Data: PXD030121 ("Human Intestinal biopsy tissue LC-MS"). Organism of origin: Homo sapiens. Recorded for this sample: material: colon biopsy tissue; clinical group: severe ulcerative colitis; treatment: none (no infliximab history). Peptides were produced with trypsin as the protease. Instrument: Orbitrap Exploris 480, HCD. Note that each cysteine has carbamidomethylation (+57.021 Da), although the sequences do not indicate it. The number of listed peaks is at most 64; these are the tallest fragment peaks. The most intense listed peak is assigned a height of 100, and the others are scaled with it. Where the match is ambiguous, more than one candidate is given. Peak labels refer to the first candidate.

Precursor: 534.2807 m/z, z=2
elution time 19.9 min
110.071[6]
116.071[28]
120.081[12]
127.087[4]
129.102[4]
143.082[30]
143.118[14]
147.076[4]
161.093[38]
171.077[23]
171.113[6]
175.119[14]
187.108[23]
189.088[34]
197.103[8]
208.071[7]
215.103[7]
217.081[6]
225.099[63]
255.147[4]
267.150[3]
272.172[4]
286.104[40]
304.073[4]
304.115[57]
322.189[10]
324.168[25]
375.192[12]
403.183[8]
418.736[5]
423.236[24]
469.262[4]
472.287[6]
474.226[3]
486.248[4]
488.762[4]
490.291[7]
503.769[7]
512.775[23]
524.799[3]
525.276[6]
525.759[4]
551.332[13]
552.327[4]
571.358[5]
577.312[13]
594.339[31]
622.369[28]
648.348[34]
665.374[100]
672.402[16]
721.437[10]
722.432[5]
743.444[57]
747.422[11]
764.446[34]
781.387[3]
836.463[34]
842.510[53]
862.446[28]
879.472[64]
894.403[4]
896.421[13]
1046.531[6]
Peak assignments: y(1) +R 175.12, y(2) +F 322.19, y(3) +T 423.24, y(4) +K[Carbamyl] 594.34, y(5) +A 665.37, y(6) +V 764.45, y(7) +D 879.47, b(2) +ST 189.09, b(3) +D 304.12, b(4) +V 403.18, b(5) +A 474.23, y(4)-NH3 577.31, y(5)-NH3 648.35, y(6)-NH3 747.42, y(7)-NH3 862.45, b(2)-H2O 171.08, b(3)-H2O 286.10, a(2) 161.09, precursor-H2O²⁺ 525.28, internal VA-CO 143.12, internal VA 171.11, internal DV-CO 187.11, internal DV 215.10, internal TD 217.08, imm. F 120.08
Sequence: STDVAK[Carbamyl]TFR
Assignment confidence: 0.90
Chemical formula: C45H74N14O16
Precursor mass error: +5.7 ppm
Bond coverage: 7 of 8
Source protein: Plastin-2 (LCP1, P13796)
Residues: 83-91
Residues whose order the peaks leave open: S1-T2